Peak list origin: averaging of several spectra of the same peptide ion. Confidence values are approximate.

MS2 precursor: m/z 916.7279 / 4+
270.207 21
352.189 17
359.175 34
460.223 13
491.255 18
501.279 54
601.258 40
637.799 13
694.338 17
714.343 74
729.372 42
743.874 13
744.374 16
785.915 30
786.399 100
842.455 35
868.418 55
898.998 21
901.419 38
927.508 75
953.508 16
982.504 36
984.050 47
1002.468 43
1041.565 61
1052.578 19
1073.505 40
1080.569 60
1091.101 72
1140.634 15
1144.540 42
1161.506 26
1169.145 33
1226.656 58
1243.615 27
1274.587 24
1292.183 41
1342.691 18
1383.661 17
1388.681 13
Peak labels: y13^2 at 785.915, y14^2 +I at 842.455, y15^2 +I at 898.998, y16^2 +G at 927.508, y17^2 +L at 984.050, y18^2 +D at 1041.565, y19^2 +V at 1091.101, y20^2 +V at 1140.634, y21^2 +G at 1169.145, y22^2 +D at 1226.656, y23^2 +M at 1292.183
Best hit: VR[Deamidated]DDDIPGLVMDGVVDLGIIGENVLEEELLNRR
Est. probability: 0.85
Modified residues: citrullination on R2 | Molecular formula: C157H263N43O55S | Monoisotopic mass: 3662.8825 Da | Matched intensity: 34% | Cleavages seen: 11 of 32 | From protein: ATP phosphoribosyltransferase (hisG, P60757) | Protein positions: 53-85 | Species: Escherichia coli | Order not shown by the fragments: V1-V10, G21-R33

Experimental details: The sample was prepared from Escherichia coli. Fragmentation by HCD.